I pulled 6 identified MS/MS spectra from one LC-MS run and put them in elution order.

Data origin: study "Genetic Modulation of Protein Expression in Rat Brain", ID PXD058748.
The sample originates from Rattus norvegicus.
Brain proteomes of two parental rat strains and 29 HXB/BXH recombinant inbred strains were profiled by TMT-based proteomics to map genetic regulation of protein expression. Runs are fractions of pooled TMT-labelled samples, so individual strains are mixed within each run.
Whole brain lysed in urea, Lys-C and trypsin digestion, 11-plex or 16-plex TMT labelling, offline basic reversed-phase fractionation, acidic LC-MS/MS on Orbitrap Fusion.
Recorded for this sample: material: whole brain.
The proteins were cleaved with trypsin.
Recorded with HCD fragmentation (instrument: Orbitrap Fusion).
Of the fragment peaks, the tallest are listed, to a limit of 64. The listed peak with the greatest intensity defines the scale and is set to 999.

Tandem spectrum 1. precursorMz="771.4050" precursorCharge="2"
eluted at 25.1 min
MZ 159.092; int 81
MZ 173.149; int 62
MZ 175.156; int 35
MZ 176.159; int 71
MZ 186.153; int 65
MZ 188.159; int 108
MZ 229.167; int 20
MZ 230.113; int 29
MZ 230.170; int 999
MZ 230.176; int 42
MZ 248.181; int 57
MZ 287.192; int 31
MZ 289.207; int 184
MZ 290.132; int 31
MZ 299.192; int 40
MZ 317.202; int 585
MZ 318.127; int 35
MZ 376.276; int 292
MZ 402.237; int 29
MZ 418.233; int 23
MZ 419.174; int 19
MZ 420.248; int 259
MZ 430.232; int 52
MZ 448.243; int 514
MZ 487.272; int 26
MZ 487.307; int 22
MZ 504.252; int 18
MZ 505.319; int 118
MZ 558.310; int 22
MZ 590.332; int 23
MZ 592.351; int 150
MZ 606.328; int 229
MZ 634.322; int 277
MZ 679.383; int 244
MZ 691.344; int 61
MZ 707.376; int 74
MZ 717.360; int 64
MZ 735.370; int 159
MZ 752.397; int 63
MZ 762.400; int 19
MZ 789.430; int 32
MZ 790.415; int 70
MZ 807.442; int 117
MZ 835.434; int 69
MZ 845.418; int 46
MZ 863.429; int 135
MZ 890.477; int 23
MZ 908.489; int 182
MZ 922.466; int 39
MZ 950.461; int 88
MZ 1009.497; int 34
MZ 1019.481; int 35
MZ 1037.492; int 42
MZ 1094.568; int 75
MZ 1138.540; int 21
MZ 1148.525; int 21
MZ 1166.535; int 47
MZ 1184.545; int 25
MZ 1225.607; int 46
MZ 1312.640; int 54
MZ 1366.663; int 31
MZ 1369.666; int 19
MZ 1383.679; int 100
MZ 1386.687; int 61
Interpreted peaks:
  376.276 y1 +K(+229.16)
  505.319 y2 +E
  592.351 y3 +S
  679.383 y4 +S
  807.442 y5 +Q
  908.489 y6 +T
  1094.568 y7 +W
  1225.607 y8 +M
  317.202 b1 +(+229.16)-S
  448.243 b2 +M
  634.322 b3 +W
  735.370 b4 +T
  863.429 b5 +Q
  950.461 b6 +S
  1037.492 b7 +S
  1166.535 b8 +E
  487.307 y2-H2O
  789.430 y5-H2O
  790.415 y5-NH3
  890.477 y6-H2O
  430.232 b2-H2O
  717.360 b4-H2O
  845.418 b5-H2O
  1019.481 b7-H2O
  1148.525 b8-H2O
  289.207 a1
  420.248 a2
  606.328 a3
  707.376 a4
  835.434 a5
  922.466 a6
  1009.497 a7
  1138.540 a8
  762.400 p-H2O++
  230.113 TQ internal
  290.132 MW-CO internal
  318.127 MW internal
  419.174 MWT internal
  159.092 imm(W)
  230.170 whole tag
Best hit: (+229.16)-SMWTQSSEK(+229.16) (confidence 99%)
Chemical formula: C61[13C]8H110N14[15N]2O21S

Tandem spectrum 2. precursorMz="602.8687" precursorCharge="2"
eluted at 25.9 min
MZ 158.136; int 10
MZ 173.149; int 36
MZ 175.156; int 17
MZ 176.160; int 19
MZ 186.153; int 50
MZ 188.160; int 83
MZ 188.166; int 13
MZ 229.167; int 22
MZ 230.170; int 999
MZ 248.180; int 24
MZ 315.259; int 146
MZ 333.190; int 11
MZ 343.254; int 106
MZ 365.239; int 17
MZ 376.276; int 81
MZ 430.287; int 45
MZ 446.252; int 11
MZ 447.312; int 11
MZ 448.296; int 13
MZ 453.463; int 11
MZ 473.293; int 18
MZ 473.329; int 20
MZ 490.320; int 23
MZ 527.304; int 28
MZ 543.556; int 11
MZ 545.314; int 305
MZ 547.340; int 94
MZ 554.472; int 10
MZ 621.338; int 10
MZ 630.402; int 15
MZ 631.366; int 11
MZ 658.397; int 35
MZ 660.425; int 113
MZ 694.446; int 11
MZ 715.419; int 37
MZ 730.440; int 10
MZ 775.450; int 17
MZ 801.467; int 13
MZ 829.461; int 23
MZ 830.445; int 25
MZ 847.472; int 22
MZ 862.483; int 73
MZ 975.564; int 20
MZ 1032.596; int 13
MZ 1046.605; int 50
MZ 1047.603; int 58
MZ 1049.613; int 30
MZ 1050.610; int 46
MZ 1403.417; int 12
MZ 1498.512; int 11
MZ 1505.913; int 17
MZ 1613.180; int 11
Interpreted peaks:
  376.276 y1 +K(+229.16)
  490.320 y2 +N
  547.340 y3 +G
  660.425 y4 +L
  775.450 y5 +D
  862.483 y6 +S
  343.254 b1 +(+229.16)-I
  430.287 b2 +S
  545.314 b3 +D
  658.397 b4 +L
  715.419 b5 +G
  829.461 b6 +N
  473.293 y2-NH3
  527.304 b3-H2O
  315.259 a1
  630.402 a4
  801.467 a6
  230.170 whole tag
Best hit: (+229.16)-ISDLGNK(+229.16) (confidence 90%); (+229.16)-LSDIGNK(+229.16) (confidence 5%)
The sequence fits with Ile and with Leu.
Chemical formula: C47[13C]8H95N11[15N]2O16

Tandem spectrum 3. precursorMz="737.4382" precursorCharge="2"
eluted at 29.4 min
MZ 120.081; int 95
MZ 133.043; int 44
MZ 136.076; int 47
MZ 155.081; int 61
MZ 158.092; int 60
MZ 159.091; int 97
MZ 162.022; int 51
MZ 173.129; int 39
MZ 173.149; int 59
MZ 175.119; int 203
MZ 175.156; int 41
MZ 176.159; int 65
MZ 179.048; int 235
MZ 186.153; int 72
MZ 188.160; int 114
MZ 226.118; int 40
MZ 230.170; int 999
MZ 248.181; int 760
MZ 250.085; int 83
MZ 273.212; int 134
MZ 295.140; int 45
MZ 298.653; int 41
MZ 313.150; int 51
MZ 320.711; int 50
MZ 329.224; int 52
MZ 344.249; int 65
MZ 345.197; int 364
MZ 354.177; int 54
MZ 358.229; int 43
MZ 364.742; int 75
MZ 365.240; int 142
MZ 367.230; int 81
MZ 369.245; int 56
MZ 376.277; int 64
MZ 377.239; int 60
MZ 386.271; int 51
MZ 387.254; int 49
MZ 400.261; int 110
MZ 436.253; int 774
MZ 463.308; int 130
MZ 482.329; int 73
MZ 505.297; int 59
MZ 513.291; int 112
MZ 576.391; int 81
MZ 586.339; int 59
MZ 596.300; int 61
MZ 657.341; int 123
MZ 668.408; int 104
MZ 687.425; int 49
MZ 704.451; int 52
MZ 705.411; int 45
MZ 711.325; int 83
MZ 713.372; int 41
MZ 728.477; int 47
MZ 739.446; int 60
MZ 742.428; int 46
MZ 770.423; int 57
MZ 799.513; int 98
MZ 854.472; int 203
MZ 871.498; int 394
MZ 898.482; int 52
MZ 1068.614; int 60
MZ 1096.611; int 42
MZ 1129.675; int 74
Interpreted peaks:
  376.277 y1 +K(+229.16)
  463.308 y2 +S
  576.391 y3 +L
  704.451 y4 +Q
  1129.675 y8
  345.197 b1 +(+229.16)-D
  657.341 b4 +PTN
  770.423 b5 +I
  898.482 b6 +Q
  687.425 y4-NH3
  742.428 a5
  230.170 whole tag
Best hit: (+229.16)-DPTNIQLSK(+229.16) (confidence 99%)
Chemical formula: C59[13C]8H114N14[15N]2O20

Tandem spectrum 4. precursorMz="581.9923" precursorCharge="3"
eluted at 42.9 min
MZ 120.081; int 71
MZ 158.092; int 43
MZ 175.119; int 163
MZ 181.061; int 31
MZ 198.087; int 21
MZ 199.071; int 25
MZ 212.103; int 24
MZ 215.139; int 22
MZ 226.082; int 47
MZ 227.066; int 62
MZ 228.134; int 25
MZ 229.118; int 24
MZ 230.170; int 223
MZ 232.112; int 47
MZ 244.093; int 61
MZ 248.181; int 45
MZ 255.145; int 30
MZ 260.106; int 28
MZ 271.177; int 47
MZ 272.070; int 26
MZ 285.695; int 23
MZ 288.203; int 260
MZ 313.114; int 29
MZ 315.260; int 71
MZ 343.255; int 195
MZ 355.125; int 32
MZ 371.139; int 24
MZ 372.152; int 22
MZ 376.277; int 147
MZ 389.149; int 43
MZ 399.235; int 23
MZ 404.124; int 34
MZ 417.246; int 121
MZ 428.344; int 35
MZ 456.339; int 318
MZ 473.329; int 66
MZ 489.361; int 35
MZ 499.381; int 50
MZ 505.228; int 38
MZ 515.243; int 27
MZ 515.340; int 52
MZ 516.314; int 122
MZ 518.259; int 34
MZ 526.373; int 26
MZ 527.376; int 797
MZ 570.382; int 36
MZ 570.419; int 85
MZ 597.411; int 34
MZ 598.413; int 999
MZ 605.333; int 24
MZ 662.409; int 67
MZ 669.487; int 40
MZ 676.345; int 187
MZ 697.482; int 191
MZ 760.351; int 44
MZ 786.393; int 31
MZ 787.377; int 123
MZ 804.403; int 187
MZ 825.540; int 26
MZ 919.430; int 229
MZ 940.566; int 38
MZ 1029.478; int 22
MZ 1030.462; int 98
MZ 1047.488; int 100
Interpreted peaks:
  175.119 y1 +R
  288.203 y2 +I
  417.246 y3 +E
  516.314 y4 +V
  676.345 y5 +C(+57.02)
  804.403 y6 +Q
  919.430 y7 +D
  1047.488 y8 +Q
  343.255 b1 +(+229.16)-L
  456.339 b2 +L
  527.376 b3 +A
  598.413 b4 +A
  697.482 b5 +V
  825.540 b6 +Q
  940.566 b7 +D
  158.092 y1-NH3
  271.177 y2-NH3
  399.235 y3-H2O
  786.393 y6-H2O
  787.377 y6-NH3
  1029.478 y8-H2O
  1030.462 y8-NH3
  515.243 y8-H2O++
  315.260 a1
  428.344 a2
  499.381 a3
  570.419 a4
  669.487 a5
  228.134 VQ internal
  229.118 VE internal
  232.112 C(+57.02)V-CO internal
  244.093 QD internal
  260.106 C(+57.02)V internal
  371.139 C(+57.02)VE-H2O internal
  372.152 QDQ internal
  389.149 C(+57.02)VE internal
  404.124 DQC(+57.02) internal
  230.170 whole tag
Best hit: (+229.16)-LLAAVQDQC(+57.02)VEIR (confidence 99%)
Chemical formula: C72[13C]4H131N20[15N]O23S

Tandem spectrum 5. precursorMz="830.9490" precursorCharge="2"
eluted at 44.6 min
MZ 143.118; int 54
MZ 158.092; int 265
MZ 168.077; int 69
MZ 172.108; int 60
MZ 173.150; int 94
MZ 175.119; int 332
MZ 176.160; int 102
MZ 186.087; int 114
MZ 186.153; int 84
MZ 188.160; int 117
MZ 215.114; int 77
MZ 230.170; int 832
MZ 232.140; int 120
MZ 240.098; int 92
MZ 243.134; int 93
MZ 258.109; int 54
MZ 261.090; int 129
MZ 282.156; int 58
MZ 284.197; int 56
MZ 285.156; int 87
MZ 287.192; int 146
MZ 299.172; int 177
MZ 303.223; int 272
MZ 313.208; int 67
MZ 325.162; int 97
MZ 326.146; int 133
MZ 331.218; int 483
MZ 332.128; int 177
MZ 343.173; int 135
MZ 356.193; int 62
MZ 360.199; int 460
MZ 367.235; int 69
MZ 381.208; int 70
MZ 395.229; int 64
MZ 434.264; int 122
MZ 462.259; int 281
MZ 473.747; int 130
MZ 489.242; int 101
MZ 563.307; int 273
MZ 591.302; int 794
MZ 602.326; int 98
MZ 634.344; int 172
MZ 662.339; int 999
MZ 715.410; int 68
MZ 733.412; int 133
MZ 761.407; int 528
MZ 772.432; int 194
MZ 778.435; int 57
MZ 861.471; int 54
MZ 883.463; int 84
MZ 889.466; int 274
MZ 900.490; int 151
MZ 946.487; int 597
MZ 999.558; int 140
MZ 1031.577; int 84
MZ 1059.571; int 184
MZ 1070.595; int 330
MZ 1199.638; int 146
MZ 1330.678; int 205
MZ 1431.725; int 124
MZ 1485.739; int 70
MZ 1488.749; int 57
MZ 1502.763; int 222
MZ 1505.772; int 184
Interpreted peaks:
  175.119 y1 +R
  232.140 y2 +G
  360.199 y3 +Q
  489.242 y4 +E
  602.326 y5 +L
  715.410 y6 +L
  772.432 y7 +G
  900.490 y8 +Q
  999.558 y9 +V
  1070.595 y10 +A
  1199.638 y11 +E
  1330.678 y12 +M
  331.218 b1 +(+229.16)-T
  462.259 b2 +M
  591.302 b3 +E
  662.339 b4 +A
  761.407 b5 +V
  889.466 b6 +Q
  946.487 b7 +G
  1059.571 b8 +L
  158.092 y1-NH3
  215.114 y2-NH3
  343.173 y3-NH3
  883.463 y8-NH3
  303.223 a1
  434.264 a2
  563.307 a3
  634.344 a4
  733.412 a5
  861.471 a6
  1031.577 a8
  186.087 QG internal
  240.098 EQ-H2O internal
  243.134 LE internal
  258.109 EQ internal
  261.090 ME internal
  284.197 GLL internal
  285.156 VQG internal
  299.172 AVQ internal
  332.128 MEA internal
  356.193 AVQG internal
  230.170 whole tag
Best hit: (+229.16)-TMEAVQGLLEQGR (confidence 99%)
Chemical formula: C67[13C]4H122N19[15N]O23S

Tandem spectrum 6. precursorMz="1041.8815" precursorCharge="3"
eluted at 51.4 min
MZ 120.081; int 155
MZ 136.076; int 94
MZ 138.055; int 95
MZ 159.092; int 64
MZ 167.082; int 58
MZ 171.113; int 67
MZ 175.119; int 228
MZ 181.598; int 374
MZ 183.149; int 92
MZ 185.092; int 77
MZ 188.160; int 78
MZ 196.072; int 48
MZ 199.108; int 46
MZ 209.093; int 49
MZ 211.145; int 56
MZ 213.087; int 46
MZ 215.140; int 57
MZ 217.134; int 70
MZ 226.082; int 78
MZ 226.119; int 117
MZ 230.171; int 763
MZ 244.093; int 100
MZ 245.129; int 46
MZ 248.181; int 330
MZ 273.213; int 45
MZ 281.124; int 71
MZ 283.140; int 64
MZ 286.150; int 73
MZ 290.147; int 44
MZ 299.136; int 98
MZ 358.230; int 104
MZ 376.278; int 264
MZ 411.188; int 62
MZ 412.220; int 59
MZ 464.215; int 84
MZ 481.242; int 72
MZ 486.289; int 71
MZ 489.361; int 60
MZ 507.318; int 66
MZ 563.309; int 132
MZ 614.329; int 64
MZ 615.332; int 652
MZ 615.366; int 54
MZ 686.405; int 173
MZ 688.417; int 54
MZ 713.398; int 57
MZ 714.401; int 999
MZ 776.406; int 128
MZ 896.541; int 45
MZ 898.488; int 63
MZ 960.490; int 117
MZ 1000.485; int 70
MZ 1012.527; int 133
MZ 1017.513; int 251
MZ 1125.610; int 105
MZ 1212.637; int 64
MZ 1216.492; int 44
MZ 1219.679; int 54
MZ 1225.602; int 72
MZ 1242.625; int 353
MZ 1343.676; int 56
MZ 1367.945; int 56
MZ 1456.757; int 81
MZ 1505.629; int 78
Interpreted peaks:
  175.119 y1 +R
  776.406 y6
  960.490 y8 +PS
  1017.513 y9 +G
  1242.625 y11 +PQ
  1343.676 y12 +T
  1456.757 y13 +L
  358.230 b1 +(+229.16)-Q
  486.289 b2 +Q
  615.332 b3 +E
  714.401 b4 +V
  898.488 b6 +PS
  1012.527 b7 +N
  1125.610 b8 +L
  1212.637 b9 +S
  286.150 y2-NH3
  1000.485 y9-NH3
  1225.602 y11-NH3
  686.405 a4
  167.082 PS-H2O internal
  171.113 TP-CO internal
  185.092 PS internal
  199.108 TP internal
  215.140 LT internal
  217.134 PF-CO internal
  226.082 NE-H2O internal
  226.119 PQ internal
  244.093 NE internal
  245.129 PF internal
  281.124 PSN-H2O internal
  283.140 PQG internal
  299.136 PSN internal
  412.220 PSNL internal
  120.081 imm(F)
  230.171 whole tag
Best hit: (+229.16)-QQEVPSNLSVNELLTPQGPSPFTQQR (confidence 99%)
Chemical formula: C133[13C]4H220N37[15N]O45